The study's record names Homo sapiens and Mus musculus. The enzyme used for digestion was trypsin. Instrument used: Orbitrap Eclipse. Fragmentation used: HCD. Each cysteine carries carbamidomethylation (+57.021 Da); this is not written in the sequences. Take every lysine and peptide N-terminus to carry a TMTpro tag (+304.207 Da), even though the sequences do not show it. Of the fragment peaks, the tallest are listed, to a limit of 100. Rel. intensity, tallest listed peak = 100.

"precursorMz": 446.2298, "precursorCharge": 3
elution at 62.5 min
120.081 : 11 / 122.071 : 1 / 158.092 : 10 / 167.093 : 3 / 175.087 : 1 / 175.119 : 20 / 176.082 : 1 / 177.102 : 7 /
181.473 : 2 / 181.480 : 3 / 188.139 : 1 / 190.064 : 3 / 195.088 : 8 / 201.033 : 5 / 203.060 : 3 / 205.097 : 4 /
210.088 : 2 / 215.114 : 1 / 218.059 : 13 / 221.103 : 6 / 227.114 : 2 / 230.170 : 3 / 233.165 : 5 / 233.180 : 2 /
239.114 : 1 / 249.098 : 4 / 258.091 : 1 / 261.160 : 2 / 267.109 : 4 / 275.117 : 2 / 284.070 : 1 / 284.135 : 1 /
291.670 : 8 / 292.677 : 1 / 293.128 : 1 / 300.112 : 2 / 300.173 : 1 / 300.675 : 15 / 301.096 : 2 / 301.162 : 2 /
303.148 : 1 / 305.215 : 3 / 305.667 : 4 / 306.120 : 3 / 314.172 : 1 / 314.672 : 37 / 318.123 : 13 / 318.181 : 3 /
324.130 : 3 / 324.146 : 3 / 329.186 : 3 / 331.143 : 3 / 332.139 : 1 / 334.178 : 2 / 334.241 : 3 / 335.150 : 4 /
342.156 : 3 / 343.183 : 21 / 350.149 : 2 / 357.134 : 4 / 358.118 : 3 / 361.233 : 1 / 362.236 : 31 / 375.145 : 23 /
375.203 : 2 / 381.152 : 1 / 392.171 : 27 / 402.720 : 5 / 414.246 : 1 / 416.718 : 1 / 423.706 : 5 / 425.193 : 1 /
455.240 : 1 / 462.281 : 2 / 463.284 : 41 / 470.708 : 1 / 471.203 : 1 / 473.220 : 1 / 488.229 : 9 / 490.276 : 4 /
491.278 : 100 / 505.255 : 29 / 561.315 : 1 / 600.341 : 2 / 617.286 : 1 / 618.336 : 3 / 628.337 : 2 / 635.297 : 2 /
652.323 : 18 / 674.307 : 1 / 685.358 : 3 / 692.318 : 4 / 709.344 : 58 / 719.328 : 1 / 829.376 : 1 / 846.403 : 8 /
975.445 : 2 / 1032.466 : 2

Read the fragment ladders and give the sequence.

The precursor sits at m/z 446.2298 with charge 3+, so the neutral mass is 1335.668 Da.

The y-ion series, read from the C-terminus, with a start of 19.018 (water plus a proton):
y1 175.119: +156.101 = R
y2 335.150: +160.031 = C(+57.02)
y3 392.171: +57.021 = G
y4 505.255: +113.084 = L/I
y5 652.323: +147.068 = F
y6 709.344: +57.021 = G
y7 846.403: +137.059 = H
y8 975.445: +129.042 = E
Between the last y ion and the whole peptide (MH+): 361.23 = G with the terminal +304.21

b ions in order from the N-terminus, measured from a proton (1.007):
b1 362.236: +361.229 = G with the terminal +304.21
b2 491.278: +129.042 = E
b3 628.337: +137.059 = H
b4 685.358: +57.021 = G

GEHGFIGCR, calculated mass 1335.668 Da, is the peptide that was matched. The steps do not tell L from I, so the letters chosen there are not shown by the ladders.

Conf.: secure
Annotation: y1 (175.119); y2 (335.150); y3 (392.171); y4 (505.255); y5 (652.323); y6 (709.344); y7 (846.403); y7++ (423.706); y8 (975.445); y8++ (488.229); b1 (362.236); b2 (491.278); b3 (628.337); b3++ (314.672); b4 (685.358); b4++ (343.183); b5++ (416.718); y1-NH3 (158.092); y2-NH3 (318.123); y3-NH3 (375.145); y5-NH3 (635.297); y6-NH3 (692.318); y7-NH3 (829.376); b3-H2O++ (305.667); b4-H2O++ (334.178); a1 (334.241); a2 (463.284); a3 (600.341); int(HG-CO) (167.093); int(GF-CO) (177.102); int(GC-CO) (190.064); int(HG) (195.088); int(GF) (205.097); int(GC) (218.059); int(FI-CO) (233.165); int(EH-CO) (239.114); int(EH-H2O) (249.098); int(FI) (261.160); int(EH) (267.109); int(EHG-H2O) (306.120); int(GFI) (318.181); int(EHG) (324.130); int(IGC) (331.143); int(HGF) (342.156); int(GFIG) (375.203); int(HGFI) (455.240); immonium F (120.081); cleaved tag (305.215)